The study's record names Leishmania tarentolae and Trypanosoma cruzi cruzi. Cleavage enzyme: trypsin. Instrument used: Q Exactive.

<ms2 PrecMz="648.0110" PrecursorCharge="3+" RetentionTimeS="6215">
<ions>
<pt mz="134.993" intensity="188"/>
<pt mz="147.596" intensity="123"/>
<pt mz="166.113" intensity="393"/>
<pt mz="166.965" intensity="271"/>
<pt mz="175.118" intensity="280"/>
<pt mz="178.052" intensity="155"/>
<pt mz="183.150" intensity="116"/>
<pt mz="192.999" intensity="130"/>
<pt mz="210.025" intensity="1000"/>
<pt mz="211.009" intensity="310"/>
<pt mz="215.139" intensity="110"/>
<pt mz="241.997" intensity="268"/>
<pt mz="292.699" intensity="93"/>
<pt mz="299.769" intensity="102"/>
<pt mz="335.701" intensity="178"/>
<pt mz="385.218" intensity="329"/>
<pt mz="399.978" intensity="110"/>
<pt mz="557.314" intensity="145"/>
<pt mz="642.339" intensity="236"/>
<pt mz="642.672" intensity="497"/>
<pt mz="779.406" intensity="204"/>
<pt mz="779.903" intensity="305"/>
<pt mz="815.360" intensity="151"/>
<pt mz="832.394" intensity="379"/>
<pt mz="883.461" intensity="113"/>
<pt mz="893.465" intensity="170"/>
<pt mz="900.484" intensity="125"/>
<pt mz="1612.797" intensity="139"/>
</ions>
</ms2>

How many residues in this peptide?
It has 16 residues.

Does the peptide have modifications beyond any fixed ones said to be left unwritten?
The answer is no.

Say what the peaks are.
175.118: y1
166.113: y2^2
557.314: y4
335.701: y5^2
900.484: y7
779.406: y13^2
893.465: y15^2
385.218: b3
832.394: b7
883.461: y7-NH3
815.360: b7-NH3
642.339: prec-NH3^3
215.139: internal-LT
642.672: prec-NH3^3+i
779.903: y13^2+i

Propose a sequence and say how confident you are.
RLDFEGNPLTELPERR
Confidence in the match: secure